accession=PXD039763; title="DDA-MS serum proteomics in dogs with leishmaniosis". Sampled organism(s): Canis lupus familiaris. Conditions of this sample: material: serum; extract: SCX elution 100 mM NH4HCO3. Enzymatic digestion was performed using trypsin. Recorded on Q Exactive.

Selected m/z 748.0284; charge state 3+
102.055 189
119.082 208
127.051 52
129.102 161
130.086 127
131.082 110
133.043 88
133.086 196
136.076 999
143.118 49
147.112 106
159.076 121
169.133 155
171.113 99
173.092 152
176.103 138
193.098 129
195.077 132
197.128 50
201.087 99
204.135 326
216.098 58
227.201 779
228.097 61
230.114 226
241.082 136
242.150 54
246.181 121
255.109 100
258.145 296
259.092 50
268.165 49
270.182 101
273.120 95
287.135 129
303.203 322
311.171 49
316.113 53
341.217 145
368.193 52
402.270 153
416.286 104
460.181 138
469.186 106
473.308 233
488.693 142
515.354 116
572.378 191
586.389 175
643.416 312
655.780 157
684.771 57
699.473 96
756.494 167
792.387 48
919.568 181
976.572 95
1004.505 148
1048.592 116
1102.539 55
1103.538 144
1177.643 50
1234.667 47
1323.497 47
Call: TQGSTC(cam)SNTAE(cam)EGYLAVAVVK
Conf.: doubtful
Competing matches: (cam)-TQGSTC(cam)SNTAEEGYLAVAVVK, doubtful
The site of the modification is ambiguous.
Fragment assignments (best match): y1 147.112, y2 246.181, y4 416.286, y5 515.354, y6 586.389, y7 699.473, y9 919.568, y10 1048.592, y11 1234.667, b2 230.114, b3 287.135, b12 1323.497, y1-H2O 129.102, y1-NH3 130.086, internal-AVA 242.150, internal-QGS-H2O 255.109, internal-VAV 270.182, internal-QGS 273.120, internal-AVAV 341.217, imm. E 102.055, imm. C(cam) 133.043, imm. Y 136.076